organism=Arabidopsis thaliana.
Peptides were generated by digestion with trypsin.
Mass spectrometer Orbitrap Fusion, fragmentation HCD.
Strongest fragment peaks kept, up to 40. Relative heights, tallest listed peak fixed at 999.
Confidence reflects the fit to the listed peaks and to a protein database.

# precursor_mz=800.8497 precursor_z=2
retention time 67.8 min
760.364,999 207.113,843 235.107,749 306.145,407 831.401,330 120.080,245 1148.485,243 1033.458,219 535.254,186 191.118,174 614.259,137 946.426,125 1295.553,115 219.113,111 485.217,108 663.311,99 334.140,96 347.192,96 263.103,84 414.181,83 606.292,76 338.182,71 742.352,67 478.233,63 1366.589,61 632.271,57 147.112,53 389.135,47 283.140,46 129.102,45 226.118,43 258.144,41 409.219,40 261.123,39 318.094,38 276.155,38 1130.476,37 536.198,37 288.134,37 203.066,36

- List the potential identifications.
  SFAFDSDAPGAGMAEK (near certain)

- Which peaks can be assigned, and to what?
  120.080 [imm. F], 129.102 [y(1)-18], 147.112 [y(1)], 191.118 [internal FA-28], 203.066 [internal DS], 207.113 [a(2)], 219.113 [internal FA], 226.118 [internal APG], 235.107 [b(2)], 258.144 [y(2)-18], 263.103 [internal FD], 276.155 [y(2)], 283.140 [internal PGAG], 288.134 [b(3)-18], 306.145 [b(3)], 318.094 [internal DSD], 334.140 [internal AFD], 347.192 [y(3)], 414.181 [internal PGAGM], 478.233 [y(4)], 485.217 [internal PGAGMA], 535.254 [y(5)], 606.292 [y(6)], 663.311 [y(7)], 742.352 [y(8)-18], 760.364 [y(8)], 831.401 [y(9)], 946.426 [y(10)], 1033.458 [y(11)], 1130.476 [y(12)-18], 1148.485 [y(12)], 1295.553 [y(13)], 1366.589 [y(14)]

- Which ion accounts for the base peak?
  The ion observed at m/z 760.364 is y(8). It represents the last 8 residues (PGAGMAEK), charge 1+.

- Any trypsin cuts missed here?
  The peptide contains none.

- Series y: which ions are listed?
  y1, y2, y3, y4, y5, y6, y7, y8, y9, y10, y11, y12, y13 and y14.